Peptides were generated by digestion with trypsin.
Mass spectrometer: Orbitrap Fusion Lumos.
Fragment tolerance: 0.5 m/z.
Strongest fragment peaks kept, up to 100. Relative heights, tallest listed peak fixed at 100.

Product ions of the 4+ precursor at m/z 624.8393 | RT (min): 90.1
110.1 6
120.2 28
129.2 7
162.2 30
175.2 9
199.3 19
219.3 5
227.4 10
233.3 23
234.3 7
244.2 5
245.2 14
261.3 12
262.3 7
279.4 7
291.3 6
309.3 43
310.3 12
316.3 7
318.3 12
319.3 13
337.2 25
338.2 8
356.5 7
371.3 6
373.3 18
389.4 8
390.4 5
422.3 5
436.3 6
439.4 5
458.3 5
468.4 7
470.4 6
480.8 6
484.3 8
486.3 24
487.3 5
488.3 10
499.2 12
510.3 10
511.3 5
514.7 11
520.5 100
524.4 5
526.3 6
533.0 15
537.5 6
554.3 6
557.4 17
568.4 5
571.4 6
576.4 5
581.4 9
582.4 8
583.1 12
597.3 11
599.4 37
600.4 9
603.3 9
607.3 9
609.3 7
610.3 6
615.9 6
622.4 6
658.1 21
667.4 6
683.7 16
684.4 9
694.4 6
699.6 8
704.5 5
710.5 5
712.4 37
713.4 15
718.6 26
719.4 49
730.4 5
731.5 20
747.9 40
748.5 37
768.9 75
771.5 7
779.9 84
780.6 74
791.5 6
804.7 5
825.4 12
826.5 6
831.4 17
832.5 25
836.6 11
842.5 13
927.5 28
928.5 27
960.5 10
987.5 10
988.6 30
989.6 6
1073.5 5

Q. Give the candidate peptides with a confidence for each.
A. {"IIDGAELLIPM[Oxidation]AGLINKDDELAR": "almost certain"}

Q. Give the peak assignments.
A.
- 175.2: y1
- 199.3: a2
- 227.4: b2
- 488.3: y4
- 520.5: y14+++
- 581.4: b6-H2O
- 599.4: b6
- 600.4: b6 M+1
- 603.3: y5
- 622.4: y11++
- 658.1: y12++
- 684.4: a7
- 712.4: b7 or b14++
- 718.6: y6
- 719.4: y20+++
- 731.5: y13++
- 768.9: b15++
- 779.9: y14++
- 825.4: b8
- 826.5: b8 M+1
- 836.6: y15++
- 960.5: y8
- 1073.5: y9